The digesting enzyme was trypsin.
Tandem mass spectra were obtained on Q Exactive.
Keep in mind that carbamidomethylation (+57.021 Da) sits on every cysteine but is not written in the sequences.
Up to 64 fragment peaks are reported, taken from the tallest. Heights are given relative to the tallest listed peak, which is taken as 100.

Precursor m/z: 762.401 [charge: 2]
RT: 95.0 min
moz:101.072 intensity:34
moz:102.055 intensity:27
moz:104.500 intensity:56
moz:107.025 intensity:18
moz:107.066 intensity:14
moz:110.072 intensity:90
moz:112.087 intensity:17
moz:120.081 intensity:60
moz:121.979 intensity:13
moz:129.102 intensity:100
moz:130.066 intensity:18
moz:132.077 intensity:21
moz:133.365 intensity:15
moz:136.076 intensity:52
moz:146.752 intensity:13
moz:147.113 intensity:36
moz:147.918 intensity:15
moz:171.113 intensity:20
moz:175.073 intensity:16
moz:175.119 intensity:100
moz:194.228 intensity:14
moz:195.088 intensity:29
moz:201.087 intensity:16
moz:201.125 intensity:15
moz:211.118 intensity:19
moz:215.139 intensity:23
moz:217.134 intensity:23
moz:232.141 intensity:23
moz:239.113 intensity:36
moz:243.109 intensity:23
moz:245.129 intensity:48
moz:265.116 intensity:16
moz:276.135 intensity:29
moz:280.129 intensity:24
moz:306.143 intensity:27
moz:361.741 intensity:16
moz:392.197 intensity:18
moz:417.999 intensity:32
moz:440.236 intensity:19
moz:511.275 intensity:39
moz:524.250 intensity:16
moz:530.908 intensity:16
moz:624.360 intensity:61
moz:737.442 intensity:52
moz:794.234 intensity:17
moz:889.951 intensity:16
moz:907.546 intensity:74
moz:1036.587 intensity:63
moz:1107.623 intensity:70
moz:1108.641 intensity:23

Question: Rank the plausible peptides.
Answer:
  SSNQAEGLIIAAHGR	0.99

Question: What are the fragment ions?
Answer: 175.119 y1+, 232.141 y2+, 440.236 y4+, 511.275 y5+, 624.360 y6+, 737.442 y7+, 907.546 y9+, 1036.587 y10+, 1107.623 y11+, 175.073 b2+, 101.072 Imm-Q, 102.055 Imm-E, 110.072 Imm-H, 112.087 Imm-R-NH3